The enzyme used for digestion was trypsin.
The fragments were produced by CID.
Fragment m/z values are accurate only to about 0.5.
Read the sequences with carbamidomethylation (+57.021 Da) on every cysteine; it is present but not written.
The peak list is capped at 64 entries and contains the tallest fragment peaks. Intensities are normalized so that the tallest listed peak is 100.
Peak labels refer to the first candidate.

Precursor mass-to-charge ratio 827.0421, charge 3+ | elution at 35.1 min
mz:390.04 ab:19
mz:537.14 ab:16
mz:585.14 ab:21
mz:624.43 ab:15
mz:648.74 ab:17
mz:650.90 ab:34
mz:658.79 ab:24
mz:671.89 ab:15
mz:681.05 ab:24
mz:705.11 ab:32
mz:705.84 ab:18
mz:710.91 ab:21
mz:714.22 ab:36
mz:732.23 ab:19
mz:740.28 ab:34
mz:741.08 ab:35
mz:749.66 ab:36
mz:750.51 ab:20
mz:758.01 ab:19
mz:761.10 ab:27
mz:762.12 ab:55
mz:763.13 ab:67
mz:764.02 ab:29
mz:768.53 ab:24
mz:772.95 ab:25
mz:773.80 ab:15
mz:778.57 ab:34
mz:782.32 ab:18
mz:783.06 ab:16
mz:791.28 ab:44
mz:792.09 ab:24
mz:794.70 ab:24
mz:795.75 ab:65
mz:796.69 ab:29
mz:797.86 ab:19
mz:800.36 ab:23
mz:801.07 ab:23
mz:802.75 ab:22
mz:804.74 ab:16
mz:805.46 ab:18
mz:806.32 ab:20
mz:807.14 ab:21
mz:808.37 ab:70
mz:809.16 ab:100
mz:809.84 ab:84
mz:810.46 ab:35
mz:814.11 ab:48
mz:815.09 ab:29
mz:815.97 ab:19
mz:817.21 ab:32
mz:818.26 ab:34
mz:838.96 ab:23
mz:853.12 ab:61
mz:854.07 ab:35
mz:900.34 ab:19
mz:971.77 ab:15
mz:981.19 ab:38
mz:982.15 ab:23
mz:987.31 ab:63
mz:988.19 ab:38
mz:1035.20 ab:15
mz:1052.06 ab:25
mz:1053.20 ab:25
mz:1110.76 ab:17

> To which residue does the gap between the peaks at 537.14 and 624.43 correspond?
gap=87.29; residue=serine (S); residue mass=87.03

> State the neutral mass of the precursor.
Computed: 2478.104 Da. Method: (m/z − 1.00728) × 3.

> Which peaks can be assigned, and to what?
y4+ (390.04), y5+ +F (537.14), y6+ +S (624.43), y17++ (838.96), b8+ (900.34), b13++ (714.22), b14++ +A (749.66), b15++ +Q (814.11), y22+++ or b14-H2O++ (741.08)

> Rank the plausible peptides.
1) EEDGESRPQASQLAQGDGSFGASR (prob. 99%)

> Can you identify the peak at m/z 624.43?
That's y6+ at m/z 624.43, in other words the last 6 residues (SFGASR), charge 1+.